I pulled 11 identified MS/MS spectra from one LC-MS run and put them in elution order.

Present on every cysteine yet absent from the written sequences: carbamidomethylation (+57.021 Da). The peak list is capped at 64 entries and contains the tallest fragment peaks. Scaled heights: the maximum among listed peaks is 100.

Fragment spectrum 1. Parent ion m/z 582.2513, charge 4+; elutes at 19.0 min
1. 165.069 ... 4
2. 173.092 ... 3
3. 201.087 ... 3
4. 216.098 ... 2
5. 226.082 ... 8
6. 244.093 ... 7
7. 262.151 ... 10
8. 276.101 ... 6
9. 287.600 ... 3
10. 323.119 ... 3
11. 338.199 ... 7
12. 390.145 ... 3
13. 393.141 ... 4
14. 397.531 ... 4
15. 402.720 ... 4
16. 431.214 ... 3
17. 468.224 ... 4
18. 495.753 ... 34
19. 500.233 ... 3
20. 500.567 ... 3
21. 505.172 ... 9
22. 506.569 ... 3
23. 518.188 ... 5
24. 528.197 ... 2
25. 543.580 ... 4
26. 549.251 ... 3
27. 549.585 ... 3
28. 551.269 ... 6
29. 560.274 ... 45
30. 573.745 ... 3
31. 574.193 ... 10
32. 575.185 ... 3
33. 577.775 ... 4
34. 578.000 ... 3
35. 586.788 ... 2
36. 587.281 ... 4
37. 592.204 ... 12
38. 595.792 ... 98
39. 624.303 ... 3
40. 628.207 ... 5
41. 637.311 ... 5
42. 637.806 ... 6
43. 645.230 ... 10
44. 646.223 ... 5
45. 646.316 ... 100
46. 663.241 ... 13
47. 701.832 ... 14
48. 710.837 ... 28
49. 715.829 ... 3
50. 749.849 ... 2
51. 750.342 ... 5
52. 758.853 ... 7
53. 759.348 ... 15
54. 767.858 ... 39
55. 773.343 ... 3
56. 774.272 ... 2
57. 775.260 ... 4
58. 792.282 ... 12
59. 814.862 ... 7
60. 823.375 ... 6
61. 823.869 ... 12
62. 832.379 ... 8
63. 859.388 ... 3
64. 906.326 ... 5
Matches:
  M[Oxidation]QNDSAENETAEGEEKRESR - high
Residues whose order the peaks leave open: M1-Q2, G13-E14, K16-E18, S19-R20
Assignments: internal TA (173.092); internal AE (201.087); internal EN-CO (216.098); internal EN-H2O (226.082); internal EN (244.093); y2 (262.151); b2 (276.101); y5++ (338.199); b3 (390.145); y10+++ (397.531); y6++ (402.720); y11+++ (431.214); y8++ (495.753); b4 (505.172); y9-H2O++ (551.269); y9++ (560.274); b5-H2O (574.193); precursor-NH3++++ (578.000); y10-H2O++ (586.788); y10-NH3++ (587.281); b5 (592.204); y10++ (595.792); y11-H2O++ (637.311); y11-NH3++ (637.806); b6-H2O (645.230); y11++ (646.316); b6 (663.241); y12-H2O++ (701.832); y12++ (710.837); y13-H2O++ (758.853); y13-NH3++ (759.348); y13++ (767.858); b7-H2O (774.272); b7-NH3 (775.260); b7 (792.282); y14-H2O++ (823.375); y14-NH3++ (823.869); y14++ (832.379); y15-NH3++ (859.388); b8 (906.326)

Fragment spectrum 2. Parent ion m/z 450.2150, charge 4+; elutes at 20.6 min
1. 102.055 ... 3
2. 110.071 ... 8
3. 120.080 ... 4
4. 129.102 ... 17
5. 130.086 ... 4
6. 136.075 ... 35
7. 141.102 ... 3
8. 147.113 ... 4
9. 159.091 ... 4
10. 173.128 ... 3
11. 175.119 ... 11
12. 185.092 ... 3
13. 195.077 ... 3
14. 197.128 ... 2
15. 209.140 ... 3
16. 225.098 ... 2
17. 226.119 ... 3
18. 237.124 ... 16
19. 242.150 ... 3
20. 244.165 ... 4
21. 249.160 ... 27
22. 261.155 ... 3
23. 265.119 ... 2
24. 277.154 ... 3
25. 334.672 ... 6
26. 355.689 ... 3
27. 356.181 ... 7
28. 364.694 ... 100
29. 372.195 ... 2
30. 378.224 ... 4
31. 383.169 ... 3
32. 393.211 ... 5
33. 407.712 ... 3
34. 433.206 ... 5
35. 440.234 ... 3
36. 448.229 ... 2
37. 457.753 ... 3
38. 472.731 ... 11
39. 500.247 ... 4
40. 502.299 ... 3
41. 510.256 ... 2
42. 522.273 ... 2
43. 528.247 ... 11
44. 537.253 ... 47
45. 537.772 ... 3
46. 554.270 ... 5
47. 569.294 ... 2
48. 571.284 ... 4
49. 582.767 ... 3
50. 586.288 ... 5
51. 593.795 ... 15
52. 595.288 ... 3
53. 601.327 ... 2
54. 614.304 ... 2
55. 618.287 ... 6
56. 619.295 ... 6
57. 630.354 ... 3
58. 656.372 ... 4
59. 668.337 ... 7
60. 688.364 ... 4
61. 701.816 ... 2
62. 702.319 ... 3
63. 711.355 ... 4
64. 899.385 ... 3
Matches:
  TYLQQHEETPASHEK - fairly high
Residues whose order the peaks leave open: T1-Y2, L3-Q5, H6-T9, S12-E14
Assignments: imm. E (102.055); imm. H (110.071); y1-H2O (129.102); y1-NH3 (130.086); imm. Y (136.075); y1 (147.113); a2 (237.124); b2 (265.119); y6++ (334.672); y4 (500.247); y5 (571.284); y10++ (582.767); y6 (668.337); y12-H2O++ (701.816); y12-NH3++ (702.319)
Another precursor seems to contribute: HVPGGGNVQIQNK, charge 3, m/z 449.91; its peaks: y2 (261.155); b5 (448.229); y4 (502.299); b7 (619.295); y5 (630.354)

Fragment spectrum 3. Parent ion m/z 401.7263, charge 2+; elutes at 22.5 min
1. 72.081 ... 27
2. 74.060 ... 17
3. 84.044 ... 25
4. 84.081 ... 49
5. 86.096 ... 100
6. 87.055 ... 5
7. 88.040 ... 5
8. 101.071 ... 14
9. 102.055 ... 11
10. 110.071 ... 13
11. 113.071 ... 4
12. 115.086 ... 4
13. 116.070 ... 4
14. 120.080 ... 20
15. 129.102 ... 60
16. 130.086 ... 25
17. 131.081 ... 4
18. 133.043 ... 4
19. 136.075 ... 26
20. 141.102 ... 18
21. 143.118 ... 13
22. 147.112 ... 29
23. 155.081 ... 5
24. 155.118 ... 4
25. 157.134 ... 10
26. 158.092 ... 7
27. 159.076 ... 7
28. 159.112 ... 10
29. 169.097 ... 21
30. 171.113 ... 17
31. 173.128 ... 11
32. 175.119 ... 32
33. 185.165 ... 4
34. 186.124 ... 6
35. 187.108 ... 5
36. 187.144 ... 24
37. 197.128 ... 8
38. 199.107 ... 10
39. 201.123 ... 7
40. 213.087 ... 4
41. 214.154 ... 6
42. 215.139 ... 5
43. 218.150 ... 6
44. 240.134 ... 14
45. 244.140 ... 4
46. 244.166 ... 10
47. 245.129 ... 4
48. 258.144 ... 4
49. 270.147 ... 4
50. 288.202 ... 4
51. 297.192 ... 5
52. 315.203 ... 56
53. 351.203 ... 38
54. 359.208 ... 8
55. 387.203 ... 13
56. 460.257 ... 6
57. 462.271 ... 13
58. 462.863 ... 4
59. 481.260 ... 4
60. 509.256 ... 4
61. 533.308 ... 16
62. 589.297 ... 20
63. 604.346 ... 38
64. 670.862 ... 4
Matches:
  TPAAFPAK - high
Residues whose order the peaks leave open: none
Assignments: a1 (74.060); imm. K-NH3 (84.081); imm. F (120.080); y1-H2O (129.102); y1-NH3 (130.086); y1 (147.112); a2 (171.113); b2 (199.107); y2-NH3 (201.123); y2 (218.150); internal PAA (240.134); b3 (270.147); y3-H2O (297.192); y3 (315.203); y7++ (351.203); internal PAAF (387.203); y4 (462.271); y5 (533.308); y6 (604.346)

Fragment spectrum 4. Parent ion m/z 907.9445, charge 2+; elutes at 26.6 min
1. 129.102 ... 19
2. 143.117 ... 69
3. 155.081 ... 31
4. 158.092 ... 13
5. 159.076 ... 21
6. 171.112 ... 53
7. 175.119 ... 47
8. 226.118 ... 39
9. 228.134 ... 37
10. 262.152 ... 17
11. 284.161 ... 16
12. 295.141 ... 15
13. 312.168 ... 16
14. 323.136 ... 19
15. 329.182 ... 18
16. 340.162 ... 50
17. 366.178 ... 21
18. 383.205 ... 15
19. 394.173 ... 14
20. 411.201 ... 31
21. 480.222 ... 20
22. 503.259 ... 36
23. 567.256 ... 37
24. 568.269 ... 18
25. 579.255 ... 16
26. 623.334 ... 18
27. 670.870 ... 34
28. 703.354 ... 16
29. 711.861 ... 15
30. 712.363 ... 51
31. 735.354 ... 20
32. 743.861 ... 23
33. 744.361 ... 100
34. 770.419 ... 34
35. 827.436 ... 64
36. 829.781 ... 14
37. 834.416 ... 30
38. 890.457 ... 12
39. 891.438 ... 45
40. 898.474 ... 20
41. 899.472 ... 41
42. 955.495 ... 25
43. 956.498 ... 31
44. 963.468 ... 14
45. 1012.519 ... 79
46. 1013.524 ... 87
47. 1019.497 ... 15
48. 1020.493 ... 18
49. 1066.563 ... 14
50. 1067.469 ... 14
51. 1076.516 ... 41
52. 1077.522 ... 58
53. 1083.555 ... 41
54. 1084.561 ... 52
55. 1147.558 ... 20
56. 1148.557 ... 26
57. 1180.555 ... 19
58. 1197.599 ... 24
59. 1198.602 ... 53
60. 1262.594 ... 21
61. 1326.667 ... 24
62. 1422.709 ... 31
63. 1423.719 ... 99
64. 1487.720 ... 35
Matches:
  AVGTPGANAGGAGPGISAM[Oxidation]SR - high
Residues whose order the peaks leave open: A1-V2, P5-N8, G11-A12, P14-I16, A18-M19
Assignments: a2 (143.117); y1-NH3 (158.092); b2 (171.112); y1 (175.119); internal PGA (226.118); b3 (228.134); y2 (262.152); b4 (329.182); internal PGAN (340.162); internal PGANA (411.201); y4 (480.222); y5-CH4SO (503.259); y5 (567.256); y17-CH4SO++ (711.861); y17++ (743.861); y8-CH4SO (770.419); y9-CH4SO (827.436); y8 (834.416); y9 (891.438); y10-CH4SO (898.474); y11-CH4SO (955.495); b13-H2O (963.468); y12-CH4SO (1012.519); y12-CH4SO isotope (1013.524); y11 (1019.497); y11 isotope (1020.493); y12 (1076.516); y13-CH4SO (1083.555); y13-CH4SO isotope (1084.561); y13 (1147.558); y13 isotope (1148.557); y14-CH4SO (1197.599); y17-CH4SO (1422.709)

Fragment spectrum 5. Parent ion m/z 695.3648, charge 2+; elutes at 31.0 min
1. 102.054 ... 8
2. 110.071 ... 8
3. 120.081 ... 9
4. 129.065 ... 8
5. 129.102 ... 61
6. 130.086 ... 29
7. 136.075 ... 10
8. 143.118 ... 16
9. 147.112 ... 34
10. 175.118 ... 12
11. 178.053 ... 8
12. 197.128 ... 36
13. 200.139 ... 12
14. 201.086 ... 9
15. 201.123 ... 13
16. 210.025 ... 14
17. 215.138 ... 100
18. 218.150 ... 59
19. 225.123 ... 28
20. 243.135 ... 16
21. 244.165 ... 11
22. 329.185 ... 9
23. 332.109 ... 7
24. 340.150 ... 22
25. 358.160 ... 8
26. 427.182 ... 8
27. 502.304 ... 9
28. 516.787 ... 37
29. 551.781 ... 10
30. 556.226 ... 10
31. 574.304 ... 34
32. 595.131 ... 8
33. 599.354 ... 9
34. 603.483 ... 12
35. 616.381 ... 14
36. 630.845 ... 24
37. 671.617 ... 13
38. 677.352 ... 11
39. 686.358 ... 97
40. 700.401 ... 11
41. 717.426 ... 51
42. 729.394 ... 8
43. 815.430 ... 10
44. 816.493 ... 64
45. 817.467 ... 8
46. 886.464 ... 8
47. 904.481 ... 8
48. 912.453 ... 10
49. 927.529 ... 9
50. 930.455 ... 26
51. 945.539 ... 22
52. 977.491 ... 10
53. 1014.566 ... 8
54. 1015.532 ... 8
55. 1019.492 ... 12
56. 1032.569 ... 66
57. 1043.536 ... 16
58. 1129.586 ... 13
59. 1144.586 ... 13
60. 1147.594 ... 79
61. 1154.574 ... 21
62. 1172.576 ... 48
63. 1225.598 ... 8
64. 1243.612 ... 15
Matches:
  ELDSEVTRLEAK - high
Residues whose order the peaks leave open: none
Assignments: a1 (102.054); y1-H2O (129.102); y1-NH3 (130.086); y1 (147.112); y2-H2O (200.139); internal EA (201.086); y2-NH3 (201.123); a2 (215.138); y2 (218.150); b2-H2O (225.123); b2 (243.135); y3-H2O (329.185); internal DSE (332.109); b3-H2O (340.150); b3 (358.160); b4-H2O (427.182); y9++ (516.787); b5-H2O (556.226); y10++ (574.304); y5-NH3 (599.354); y5 (616.381); y11++ (630.845); precursor-H2O++ (686.358); y6-NH3 (700.401); y6 (717.426); y7 (816.493); b8-H2O (912.453); y8-H2O (927.529); b8 (930.455); y8 (945.539); y9-H2O (1014.566); y9-NH3 (1015.532); y9 (1032.569); b9 (1043.536); y10-H2O (1129.586); a10 (1144.586); y10 (1147.594); b10-H2O (1154.574); b10 (1172.576); b11-H2O (1225.598); b11 (1243.612)

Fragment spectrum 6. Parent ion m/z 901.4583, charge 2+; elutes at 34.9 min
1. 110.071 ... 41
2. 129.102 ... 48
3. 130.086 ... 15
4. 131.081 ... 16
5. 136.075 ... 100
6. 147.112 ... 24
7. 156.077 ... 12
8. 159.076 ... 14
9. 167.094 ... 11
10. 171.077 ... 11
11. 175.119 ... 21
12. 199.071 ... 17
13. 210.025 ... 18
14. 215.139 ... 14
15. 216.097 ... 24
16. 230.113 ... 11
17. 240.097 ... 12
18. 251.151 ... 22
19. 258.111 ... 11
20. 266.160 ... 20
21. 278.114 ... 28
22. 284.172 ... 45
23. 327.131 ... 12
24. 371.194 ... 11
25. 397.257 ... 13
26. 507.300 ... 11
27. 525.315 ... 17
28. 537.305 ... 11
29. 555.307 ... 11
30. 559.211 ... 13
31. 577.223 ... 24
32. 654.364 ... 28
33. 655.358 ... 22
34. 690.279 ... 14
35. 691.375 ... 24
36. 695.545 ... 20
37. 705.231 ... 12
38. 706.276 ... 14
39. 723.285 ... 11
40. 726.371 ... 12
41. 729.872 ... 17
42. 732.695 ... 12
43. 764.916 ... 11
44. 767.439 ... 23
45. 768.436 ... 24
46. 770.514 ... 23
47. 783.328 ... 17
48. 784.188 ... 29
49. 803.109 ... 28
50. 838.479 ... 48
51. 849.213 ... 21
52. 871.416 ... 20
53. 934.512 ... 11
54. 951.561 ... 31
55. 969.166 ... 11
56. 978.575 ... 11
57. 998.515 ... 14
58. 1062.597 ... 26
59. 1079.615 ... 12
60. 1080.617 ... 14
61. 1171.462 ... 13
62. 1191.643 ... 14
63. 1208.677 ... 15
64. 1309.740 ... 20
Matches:
  ESYNTQQLALEQLHK - high
Residues whose order the peaks leave open: E1-Q6
Assignments: imm. H (110.071); y1-H2O (129.102); y1-NH3 (130.086); imm. Y (136.075); y1 (147.112); b2-H2O (199.071); y2-H2O (266.160); y2 (284.172); internal LEQ (371.194); y3 (397.257); y4-H2O (507.300); y4 (525.315); b5-H2O (577.223); y5 (654.364); b6-NH3 (706.276); b6 (723.285); y6 (767.439); y7 (838.479); y8 (951.561); y9-NH3 (1062.597); y9 (1079.615); y9 isotope (1080.617)

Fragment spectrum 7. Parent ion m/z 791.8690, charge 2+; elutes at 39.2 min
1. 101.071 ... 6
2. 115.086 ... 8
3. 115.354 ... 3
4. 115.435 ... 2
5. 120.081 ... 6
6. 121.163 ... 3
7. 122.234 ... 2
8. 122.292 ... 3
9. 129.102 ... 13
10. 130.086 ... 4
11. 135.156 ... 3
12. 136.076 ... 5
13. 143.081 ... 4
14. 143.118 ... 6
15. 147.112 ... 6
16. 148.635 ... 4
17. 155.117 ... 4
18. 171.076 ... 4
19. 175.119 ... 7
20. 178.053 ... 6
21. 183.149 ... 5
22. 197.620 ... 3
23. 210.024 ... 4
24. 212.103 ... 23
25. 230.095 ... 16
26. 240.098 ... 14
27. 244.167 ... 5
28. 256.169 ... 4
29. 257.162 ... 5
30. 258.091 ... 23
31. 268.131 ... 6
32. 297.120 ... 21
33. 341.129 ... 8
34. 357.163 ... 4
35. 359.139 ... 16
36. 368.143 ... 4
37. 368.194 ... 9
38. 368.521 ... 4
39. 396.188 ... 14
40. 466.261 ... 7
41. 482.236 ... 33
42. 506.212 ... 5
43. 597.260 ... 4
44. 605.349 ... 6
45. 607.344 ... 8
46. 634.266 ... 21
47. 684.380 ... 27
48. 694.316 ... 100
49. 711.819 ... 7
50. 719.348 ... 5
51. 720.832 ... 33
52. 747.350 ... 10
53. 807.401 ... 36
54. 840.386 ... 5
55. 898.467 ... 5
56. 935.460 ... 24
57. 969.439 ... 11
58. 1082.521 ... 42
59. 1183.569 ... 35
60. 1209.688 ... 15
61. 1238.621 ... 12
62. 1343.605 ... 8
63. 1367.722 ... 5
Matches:
  AAPCTFQIPDGSYR - high
Residues whose order the peaks leave open: G11-Y13
Assignments: imm. Q (101.071); a2 (115.086); imm. F (120.081); imm. Y (136.076); b2 (143.081); y1 (175.119); internal PC-CO (230.095); internal PC (258.091); internal PCT-H2O (341.129); internal PCT (359.139); y4 (482.236); y5 (597.260); internal PCTFQ (634.266); y6 (694.316); y12-H2O++ (711.819); y12++ (720.832); y13-H2O++ (747.350); y7 (807.401); y8 (935.460); b9-NH3 (969.439); y9 (1082.521); y10 (1183.569); y11 (1343.605)

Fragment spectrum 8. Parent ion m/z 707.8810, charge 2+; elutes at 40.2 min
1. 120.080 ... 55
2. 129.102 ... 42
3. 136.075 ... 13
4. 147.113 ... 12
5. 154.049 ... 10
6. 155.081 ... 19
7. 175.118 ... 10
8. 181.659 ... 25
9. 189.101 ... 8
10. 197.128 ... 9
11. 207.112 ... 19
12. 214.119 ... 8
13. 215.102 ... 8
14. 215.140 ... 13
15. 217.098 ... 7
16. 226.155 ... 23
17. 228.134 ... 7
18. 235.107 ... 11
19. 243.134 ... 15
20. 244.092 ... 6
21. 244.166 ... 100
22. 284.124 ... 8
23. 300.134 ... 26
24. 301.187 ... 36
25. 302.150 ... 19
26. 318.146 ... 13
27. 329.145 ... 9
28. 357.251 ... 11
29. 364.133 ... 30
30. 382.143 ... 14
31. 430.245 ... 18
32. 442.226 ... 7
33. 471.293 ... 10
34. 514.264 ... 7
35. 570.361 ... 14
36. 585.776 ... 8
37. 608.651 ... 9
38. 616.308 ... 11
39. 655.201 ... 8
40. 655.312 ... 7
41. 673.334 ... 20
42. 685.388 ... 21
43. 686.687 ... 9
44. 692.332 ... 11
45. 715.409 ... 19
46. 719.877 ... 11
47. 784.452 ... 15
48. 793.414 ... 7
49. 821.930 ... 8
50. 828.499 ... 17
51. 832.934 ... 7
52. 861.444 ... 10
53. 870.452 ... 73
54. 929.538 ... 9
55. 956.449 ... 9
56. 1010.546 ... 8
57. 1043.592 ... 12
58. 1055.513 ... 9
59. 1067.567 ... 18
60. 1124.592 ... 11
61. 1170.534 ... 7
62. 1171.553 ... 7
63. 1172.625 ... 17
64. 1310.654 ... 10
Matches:
  IEENTLNAELLR - fairly high
Residues whose order the peaks leave open: I1-E2, N7-L11
Assignments: y1 (175.118); a2 (215.140); b2 (243.134); y6 (715.409); y7 (828.499); y8 (929.538); y9 (1043.592); y10 (1172.625)

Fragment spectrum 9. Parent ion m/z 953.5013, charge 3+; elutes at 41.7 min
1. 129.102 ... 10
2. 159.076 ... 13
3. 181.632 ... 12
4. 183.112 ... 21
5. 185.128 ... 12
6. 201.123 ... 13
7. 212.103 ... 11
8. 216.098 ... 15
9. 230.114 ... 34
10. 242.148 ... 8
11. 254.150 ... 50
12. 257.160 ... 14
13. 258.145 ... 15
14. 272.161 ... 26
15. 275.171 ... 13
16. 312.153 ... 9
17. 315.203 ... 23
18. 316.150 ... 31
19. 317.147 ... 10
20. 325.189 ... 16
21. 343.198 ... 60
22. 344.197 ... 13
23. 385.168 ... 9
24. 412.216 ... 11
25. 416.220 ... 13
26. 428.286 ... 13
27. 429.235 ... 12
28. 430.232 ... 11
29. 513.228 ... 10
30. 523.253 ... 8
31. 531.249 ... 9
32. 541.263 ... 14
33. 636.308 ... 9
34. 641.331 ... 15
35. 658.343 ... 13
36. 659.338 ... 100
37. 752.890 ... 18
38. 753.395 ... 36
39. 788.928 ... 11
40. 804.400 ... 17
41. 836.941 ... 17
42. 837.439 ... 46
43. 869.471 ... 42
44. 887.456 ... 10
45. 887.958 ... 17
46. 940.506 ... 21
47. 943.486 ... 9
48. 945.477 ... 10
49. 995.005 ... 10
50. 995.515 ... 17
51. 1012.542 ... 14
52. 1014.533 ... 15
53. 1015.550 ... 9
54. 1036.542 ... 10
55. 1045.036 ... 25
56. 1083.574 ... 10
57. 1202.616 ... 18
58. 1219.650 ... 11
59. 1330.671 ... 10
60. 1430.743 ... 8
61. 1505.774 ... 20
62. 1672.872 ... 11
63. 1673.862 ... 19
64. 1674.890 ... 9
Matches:
  LSAAISEVVSQTPAPSTHAAAPLPGTEQK - fairly high
Residues whose order the peaks leave open: L1-S2, I5-V9, S10-Q11, P13-A14, P15-T17, H18-A20, P22-L23, P24-E27, Q28-K29
Assignments: y1-H2O (129.102); internal SA (159.076); b2-H2O (183.112); internal AI (185.128); b2 (201.123); internal QT-H2O (212.103); internal SQ (216.098); internal QT (230.114); b3-H2O (254.150); y2-H2O (257.160); y2-NH3 (258.145); b3 (272.161); y2 (275.171); a4 (315.203); internal SEV (316.150); internal SQT (317.147); b4-H2O (325.189); b4 (343.198); internal ISEV (429.235); internal PGTEQ (513.228); y6-H2O (641.331); y6 (659.338); y15++ (752.890); y17++ (836.941); y8 (869.471); y18++ (887.456); y18++ isotope (887.958); y9 (940.506); y20++ (995.005); b21++ (995.515); y12-NH3 (1202.616); y12 (1219.650); y17 (1672.872); y17 isotope (1673.862)

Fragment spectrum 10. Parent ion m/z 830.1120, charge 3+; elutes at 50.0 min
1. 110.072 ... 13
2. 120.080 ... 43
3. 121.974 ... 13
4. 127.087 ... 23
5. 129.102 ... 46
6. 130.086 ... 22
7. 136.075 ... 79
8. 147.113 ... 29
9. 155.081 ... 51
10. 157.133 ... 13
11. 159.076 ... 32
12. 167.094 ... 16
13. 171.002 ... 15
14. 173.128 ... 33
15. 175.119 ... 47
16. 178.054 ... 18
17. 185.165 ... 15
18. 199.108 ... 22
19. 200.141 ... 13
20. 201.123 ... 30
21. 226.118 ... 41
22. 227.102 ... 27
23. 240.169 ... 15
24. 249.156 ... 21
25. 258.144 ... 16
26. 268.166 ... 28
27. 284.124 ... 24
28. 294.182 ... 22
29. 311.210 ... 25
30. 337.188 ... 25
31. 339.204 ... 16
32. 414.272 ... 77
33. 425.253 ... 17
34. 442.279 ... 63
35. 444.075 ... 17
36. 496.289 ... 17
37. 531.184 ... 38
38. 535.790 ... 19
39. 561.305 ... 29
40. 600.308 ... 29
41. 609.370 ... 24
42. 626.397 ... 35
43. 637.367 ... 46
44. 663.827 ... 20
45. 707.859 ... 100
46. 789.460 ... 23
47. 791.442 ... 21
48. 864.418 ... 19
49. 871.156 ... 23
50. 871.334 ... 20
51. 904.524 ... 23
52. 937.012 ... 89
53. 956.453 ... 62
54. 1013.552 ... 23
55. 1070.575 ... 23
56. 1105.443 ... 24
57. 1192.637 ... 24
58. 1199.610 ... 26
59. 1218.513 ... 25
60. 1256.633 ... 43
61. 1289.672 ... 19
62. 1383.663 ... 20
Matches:
  GPAIGGALPGISIQGPEGNLQM[Oxidation]PGIK - fairly high
Residues whose order the peaks leave open: G1-P2, G5-L8, P9-G10, S12-Q14, P16-Q21, P23-I25
Assignments: a2 (127.087); y1-H2O (129.102); y1-NH3 (130.086); y1 (147.113); b2 (155.081); b3 (226.118); internal GIS (258.144); internal LPG (268.166); internal GPE (284.124); a4 (311.210); b4 (339.204); y4 (414.272); y5 (561.305); y11++ (600.308); a8 (609.370); b8 (637.367); b10 (791.442); b11 (904.524); y12-CH4SO (1192.637); y11 (1199.610); y12 (1256.633)

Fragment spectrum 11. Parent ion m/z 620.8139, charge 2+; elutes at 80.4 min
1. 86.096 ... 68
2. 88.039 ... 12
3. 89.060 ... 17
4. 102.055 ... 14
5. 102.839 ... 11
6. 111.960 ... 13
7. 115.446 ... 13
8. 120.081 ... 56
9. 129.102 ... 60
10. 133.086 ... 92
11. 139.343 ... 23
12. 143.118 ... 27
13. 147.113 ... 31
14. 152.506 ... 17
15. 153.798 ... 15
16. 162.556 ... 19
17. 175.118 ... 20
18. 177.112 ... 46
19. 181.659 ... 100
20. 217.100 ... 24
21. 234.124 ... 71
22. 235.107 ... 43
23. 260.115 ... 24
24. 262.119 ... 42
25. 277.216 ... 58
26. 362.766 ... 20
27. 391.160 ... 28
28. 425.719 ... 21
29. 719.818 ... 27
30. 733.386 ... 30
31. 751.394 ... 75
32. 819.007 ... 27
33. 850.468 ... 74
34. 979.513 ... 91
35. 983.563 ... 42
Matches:
  NFEVESLFQK - fairly high
Residues whose order the peaks leave open: N1-F2, E5-Q9
Assignments: imm. L/I (86.096); imm. E (102.055); imm. F (120.081); y1-H2O (129.102); y1 (147.113); a2 (234.124); b2 (262.119); b3 (391.160); y6-H2O (733.386); y6 (751.394); y7 (850.468); y8 (979.513)

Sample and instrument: The origin of the sample is Mus musculus. Experimental condition: material: keratinocytes; genotype: Cre-inducible TurboID-MAP3K1 transgenic. Proteins were proteolysed with trypsin. MS/MS on Orbitrap Eclipse, fragmentation by HCD.